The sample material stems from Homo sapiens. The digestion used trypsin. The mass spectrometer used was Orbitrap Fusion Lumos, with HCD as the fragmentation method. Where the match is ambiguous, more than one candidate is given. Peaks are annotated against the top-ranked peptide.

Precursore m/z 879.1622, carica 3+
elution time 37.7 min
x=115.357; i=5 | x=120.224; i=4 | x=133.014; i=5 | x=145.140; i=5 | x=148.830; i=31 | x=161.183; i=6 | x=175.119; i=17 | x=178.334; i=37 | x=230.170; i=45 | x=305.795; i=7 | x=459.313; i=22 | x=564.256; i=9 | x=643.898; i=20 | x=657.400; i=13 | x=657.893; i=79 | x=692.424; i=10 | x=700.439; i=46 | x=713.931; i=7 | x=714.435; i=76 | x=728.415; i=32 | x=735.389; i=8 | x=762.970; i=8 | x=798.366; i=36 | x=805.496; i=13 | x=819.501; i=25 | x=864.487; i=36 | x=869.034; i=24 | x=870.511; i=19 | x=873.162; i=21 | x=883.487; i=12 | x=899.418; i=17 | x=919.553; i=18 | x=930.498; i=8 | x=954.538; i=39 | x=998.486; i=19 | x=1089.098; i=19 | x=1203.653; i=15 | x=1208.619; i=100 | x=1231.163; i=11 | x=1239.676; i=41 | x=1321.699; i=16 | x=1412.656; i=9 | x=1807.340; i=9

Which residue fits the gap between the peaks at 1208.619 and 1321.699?
Gap 113.080: leucine or isoleucine (L/I), residue mass 113.084.

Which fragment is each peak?
175.119  y1 +R
564.256  y4 +TQC[Carbamidomethyl]
798.366  y6 +PH
899.418  y7 +T
998.486  y8 +V
1208.619  y10 +PL
1321.699  y11 +L
954.538  y15²⁺
1089.098  y18²⁺ +GPD
459.313  b2 +TK[TMT6plex]
728.415  b5 +GPD
657.893  b9²⁺
714.435  b10²⁺ +L
762.970  b11²⁺ +P
819.501  b12²⁺ +L
869.034  b13²⁺ +V
919.553  b14²⁺ +T
873.162  prec-H2O³⁺
230.170  whole tag

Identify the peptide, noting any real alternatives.
TK[TMT6plex]GPDAASK[TMT6plex]LPLVTPHTQC[Carbamidomethyl]R
Est. probability: 99%

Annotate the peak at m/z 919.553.
The peak at m/z 919.553 is b14²⁺: the first 14 residues (TKGPDAASKLPLVT), charge 2+.

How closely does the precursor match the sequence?
The calculated m/z equals 879.1633; accordingly, the error equals -1.3 ppm.

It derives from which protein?
26S proteasome regulatory subunit 4 (PSMC1, P62191), residues 40 to 59.

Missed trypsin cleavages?
2; cleavage was missed after K2 and K9.